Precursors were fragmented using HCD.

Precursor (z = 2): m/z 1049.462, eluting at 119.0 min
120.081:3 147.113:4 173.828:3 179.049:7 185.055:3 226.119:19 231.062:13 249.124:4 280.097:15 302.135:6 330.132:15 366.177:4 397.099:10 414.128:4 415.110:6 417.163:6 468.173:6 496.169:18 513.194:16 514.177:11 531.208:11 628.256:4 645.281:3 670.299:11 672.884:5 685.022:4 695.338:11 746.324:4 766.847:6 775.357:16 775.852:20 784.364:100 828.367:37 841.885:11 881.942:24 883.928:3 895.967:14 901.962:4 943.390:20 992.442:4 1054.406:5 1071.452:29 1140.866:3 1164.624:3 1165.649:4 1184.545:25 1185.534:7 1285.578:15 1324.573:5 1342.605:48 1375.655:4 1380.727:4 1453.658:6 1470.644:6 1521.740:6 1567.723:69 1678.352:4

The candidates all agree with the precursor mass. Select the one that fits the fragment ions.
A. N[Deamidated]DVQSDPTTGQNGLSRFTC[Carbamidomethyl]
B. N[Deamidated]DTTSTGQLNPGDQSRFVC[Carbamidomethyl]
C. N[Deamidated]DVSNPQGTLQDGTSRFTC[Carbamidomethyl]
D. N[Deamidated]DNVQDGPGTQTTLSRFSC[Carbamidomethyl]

C; N[Deamidated]DVSNPQGTLQDGTSRFTC[Carbamidomethyl]. The number of matched b and y ions is 5 for A, 2 for B, 16 for C and 2 for D.

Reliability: 99%
Ion assignments: 120.081 (F immonium) | 179.049 (y1) | 226.119 (internal-PQ) | 231.062 (b2) | 249.124 (internal-FT) | 280.097 (y2) | 302.135 (a3) | 330.132 (b3) | 417.163 (b4) | 513.194 (b5-H2O) | 514.177 (b5-NH3) | 531.208 (b5) | 628.256 (b6) | 670.299 (y5) | 775.357 (y14-H2O^2+) | 775.852 (y14-NH3^2+) | 784.364 (y14^2+) | 828.367 (y7) | 943.390 (y8) | 1071.452 (y9) | 1184.545 (y10) | 1285.578 (y11) | 1342.605 (y12) | 1453.658 (y13-NH3) | 1567.723 (y14)